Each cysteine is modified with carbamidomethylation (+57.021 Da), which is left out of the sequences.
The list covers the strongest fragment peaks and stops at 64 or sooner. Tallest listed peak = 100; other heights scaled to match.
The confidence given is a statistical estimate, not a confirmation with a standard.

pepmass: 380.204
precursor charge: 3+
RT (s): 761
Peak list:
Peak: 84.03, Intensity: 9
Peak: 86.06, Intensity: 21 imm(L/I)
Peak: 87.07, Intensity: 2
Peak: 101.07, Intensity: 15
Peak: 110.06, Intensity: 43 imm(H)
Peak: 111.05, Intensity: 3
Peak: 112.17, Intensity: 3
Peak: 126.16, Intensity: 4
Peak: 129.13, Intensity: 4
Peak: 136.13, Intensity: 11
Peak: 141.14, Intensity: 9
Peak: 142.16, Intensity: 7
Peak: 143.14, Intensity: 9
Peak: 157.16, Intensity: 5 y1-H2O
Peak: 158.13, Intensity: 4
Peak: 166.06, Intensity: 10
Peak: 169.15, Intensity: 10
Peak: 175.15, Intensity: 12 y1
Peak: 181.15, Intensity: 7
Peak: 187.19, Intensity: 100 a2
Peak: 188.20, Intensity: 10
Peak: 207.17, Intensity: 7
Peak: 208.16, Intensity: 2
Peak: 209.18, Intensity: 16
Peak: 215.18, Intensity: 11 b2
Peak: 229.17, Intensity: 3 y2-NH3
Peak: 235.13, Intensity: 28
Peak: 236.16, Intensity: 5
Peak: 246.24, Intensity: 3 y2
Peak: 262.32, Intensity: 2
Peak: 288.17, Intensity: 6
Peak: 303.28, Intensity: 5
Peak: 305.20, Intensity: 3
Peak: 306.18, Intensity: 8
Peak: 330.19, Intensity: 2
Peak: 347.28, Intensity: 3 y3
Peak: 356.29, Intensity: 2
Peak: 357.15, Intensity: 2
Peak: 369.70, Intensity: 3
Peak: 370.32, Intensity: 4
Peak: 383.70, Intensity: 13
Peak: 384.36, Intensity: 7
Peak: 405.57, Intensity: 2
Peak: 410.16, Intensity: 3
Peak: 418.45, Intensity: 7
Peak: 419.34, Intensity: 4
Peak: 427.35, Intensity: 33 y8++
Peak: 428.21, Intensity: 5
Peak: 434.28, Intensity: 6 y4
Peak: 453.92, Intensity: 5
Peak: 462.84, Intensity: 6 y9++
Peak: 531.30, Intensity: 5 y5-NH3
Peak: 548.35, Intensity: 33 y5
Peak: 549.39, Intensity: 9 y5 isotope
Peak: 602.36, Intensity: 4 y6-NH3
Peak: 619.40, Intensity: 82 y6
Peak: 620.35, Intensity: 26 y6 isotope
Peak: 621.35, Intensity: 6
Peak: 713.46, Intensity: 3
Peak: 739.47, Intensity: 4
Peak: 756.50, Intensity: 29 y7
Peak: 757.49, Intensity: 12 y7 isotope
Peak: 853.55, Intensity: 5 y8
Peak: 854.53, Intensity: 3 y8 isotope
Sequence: TLAPHANSTAR (firm, 99%)
Modified residues: none
Formula: C47H79N17O16
Calculated monoisotopic mass: 1137.5891 Da
From protein: Transmembrane protein (TGME49_311230, A0A125YPQ0)
Residues: 3412-3422
Species: Toxoplasma gondii
Neutral mass: 1137.590 Da
Order taken from the database: T1-L2

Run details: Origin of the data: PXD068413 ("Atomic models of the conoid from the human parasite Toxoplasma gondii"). Sample: Toxoplasma gondii. Proteins were digested with trypsin. MS used: Orbitrap Eclipse. The fragment scans are low resolution (about ±0.5 m/z).